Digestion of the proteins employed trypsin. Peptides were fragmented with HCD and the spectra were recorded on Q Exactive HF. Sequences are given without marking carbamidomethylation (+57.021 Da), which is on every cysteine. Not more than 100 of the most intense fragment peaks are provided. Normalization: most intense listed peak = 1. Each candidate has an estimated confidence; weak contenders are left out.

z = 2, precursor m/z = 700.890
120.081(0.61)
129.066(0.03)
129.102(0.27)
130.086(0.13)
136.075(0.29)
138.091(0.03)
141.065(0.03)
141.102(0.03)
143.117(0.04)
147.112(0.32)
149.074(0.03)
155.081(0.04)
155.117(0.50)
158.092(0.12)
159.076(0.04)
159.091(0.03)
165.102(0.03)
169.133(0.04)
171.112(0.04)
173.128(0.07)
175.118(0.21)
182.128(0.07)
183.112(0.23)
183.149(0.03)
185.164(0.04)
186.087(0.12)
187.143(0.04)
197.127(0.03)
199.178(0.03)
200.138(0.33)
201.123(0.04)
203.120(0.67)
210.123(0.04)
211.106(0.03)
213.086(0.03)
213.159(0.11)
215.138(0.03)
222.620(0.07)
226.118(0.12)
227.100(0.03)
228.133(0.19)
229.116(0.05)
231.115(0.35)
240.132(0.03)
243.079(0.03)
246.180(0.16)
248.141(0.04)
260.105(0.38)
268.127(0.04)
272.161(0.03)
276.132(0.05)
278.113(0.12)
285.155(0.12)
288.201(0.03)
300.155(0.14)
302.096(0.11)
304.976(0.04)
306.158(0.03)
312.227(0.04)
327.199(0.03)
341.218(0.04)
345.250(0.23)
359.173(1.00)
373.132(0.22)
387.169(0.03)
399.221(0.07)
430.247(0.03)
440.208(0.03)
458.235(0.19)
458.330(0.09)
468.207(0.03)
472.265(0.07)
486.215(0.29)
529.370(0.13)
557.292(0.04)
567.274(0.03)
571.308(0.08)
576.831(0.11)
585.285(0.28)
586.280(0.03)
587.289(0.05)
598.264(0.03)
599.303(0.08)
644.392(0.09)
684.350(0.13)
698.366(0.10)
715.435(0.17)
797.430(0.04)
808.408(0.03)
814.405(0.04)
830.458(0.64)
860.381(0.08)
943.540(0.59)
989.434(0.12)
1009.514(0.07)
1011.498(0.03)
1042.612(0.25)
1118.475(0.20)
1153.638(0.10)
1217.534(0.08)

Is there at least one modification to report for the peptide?
Yes, namely deamidation on N6.

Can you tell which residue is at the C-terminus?
K = lysine.

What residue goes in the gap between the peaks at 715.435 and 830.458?
The distance between the peaks is 115.023, which fits the residue mass of asparagine (N) with deamidation, 115.027.

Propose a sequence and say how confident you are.
* VMQVLN[Deamidated]ADAIVVK - 99%

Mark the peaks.
- y1-H2O, 129.102
- y1-NH3, 130.086
- y1, 147.112
- internal VL-CO, 185.164
- internal QV-CO, 200.138
- internal LN[Deamidated]-CO, 201.123
- a2, 203.120
- internal VL, 213.159
- internal QV, 228.133
- internal LN[Deamidated], 229.116
- b2, 231.115
- y2, 246.180
- internal MQ, 260.105
- internal LN[Deamidated]A, 300.155
- internal N[Deamidated]AD, 302.096
- internal IVV, 312.227
- internal QVL, 341.218
- y3, 345.250
- b3, 359.173
- internal N[Deamidated]ADA, 373.132
- internal VLN[Deamidated]A, 399.221
- a4, 430.247
- b4, 458.235
- y4, 458.330
- y9(2+), 472.265
- y5, 529.370
- y11-H2O(2+), 576.831
- y6, 644.392
- y7, 715.435
- y8, 830.458
- y9, 943.540
- y10, 1042.612
- y11-NH3, 1153.638